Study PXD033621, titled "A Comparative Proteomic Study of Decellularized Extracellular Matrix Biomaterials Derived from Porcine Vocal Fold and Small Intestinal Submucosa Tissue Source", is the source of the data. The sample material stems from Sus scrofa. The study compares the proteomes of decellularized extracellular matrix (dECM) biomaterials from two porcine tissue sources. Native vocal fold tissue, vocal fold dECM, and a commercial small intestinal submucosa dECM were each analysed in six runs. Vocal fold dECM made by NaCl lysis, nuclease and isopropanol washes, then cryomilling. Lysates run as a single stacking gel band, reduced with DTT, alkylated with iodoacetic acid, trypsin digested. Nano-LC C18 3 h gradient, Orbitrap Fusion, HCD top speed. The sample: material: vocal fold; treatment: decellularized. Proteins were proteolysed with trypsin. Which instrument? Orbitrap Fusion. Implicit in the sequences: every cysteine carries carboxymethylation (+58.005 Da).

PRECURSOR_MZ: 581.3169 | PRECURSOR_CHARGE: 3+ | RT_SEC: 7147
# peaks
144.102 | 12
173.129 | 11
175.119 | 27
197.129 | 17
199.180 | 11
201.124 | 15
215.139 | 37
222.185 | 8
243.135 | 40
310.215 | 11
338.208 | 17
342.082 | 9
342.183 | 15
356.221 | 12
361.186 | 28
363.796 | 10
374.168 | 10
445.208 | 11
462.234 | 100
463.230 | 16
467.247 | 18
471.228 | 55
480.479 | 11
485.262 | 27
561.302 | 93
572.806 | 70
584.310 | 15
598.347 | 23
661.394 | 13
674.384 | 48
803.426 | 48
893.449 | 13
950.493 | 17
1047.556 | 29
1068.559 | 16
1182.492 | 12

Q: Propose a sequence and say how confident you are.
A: ELIELPPFEIVTGER [very high]

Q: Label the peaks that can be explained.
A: {"175.12": "y1", "361.19": "y3", "462.23": "y4", "561.30": "y5", "674.38": "y6", "803.43": "y7", "950.49": "y8", "1047.56": "y9", "572.81": "y10^2", "243.14": "b2", "356.22": "b3", "485.26": "b4", "598.35": "b5", "1068.56": "b9", "445.21": "y4-NH3", "338.21": "b3-H2O", "467.25": "b4-H2O", "215.14": "a2", "173.13": "int(VT-CO)", "201.12": "int(VT)", "342.18": "int(PPF)", "471.23": "int(PPFE)", "584.31": "int(PPFEI)"}

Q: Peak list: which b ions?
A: b2, b3, b4, b5 and b9.

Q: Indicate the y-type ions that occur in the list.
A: y1, y3, y4, y5, y6, y7, y8, y9 and y10.

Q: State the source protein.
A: mRNA(cytosine(6666)) deaminase (APOBEC2, A0A8D0XF77), residues 32 to 46; number of other genes with the same peptide: 1.